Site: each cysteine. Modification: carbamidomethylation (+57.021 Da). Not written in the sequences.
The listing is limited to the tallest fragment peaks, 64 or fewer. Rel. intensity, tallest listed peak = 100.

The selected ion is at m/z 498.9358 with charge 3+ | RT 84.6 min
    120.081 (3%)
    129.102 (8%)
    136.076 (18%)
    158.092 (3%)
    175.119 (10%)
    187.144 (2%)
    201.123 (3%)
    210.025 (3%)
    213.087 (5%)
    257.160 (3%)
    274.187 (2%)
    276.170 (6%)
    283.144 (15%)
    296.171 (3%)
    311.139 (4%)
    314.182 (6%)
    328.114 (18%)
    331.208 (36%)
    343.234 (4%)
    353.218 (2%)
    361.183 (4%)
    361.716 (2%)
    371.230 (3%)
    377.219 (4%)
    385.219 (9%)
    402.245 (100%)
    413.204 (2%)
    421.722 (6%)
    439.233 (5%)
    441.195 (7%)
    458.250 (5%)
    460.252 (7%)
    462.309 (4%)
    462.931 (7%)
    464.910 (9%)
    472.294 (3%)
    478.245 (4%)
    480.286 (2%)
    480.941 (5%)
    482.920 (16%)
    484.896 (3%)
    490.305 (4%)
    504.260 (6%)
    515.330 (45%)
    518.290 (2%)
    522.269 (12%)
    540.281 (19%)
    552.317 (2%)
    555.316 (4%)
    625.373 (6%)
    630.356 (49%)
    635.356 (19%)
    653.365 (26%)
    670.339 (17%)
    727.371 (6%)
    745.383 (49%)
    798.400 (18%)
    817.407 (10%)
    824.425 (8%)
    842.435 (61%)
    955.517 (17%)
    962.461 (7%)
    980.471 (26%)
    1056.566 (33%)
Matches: {"YFKTLPDDLAGVR": "99%"}
Modifications: none
Formula: C69H107N17O20
Error: -1.5 ppm
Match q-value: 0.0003
Protein match: Glycoside hydrolase (CHLRE_03g171050v5, A0A2K3DX29)
Taxon: Chlamydomonas reinhardtii
Measured neutral mass: 1493.786 Da
Matched peaks:
y(1)	175.119
y(2)	274.187
y(3)	331.208
y(4)	402.245
y(5)	515.330
y(6)	630.356
y(7)	745.383
y(8)	842.435
y(8) 2+	421.722
y(9)	955.517
y(10)	1056.566
b(2)	311.139
b(3)	439.233
b(4)	540.281
b(5)	653.365
b(8)	980.471
y(1)-NH3	158.092
y(2)-NH3	257.160
y(3)-NH3	314.182
y(4)-NH3	385.219
y(7)-H2O	727.371
y(8)-H2O	824.425
y(8)-NH3 2+	413.204
b(4)-H2O	522.269
b(5)-H2O	635.356
b(8)-H2O	962.461
a(2)	283.144
a(5)	625.373
internal-PD	213.087
internal-FK	276.170
internal-PDD	328.114
internal-KTL	343.234
internal-FKT	377.219
internal-LPDD	441.195
internal-FKTL	490.305
immonium F	120.081
immonium Y	136.076

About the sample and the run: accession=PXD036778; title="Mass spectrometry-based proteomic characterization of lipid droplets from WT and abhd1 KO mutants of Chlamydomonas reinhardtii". The sample comes from Chlamydomonas reinhardtii. Sample details: material: isolated lipid droplets; treatment: nitrogen starvation; genotype: wild type. Cleaved with trypsin. Measurements were performed with Q Exactive HF as the instrument.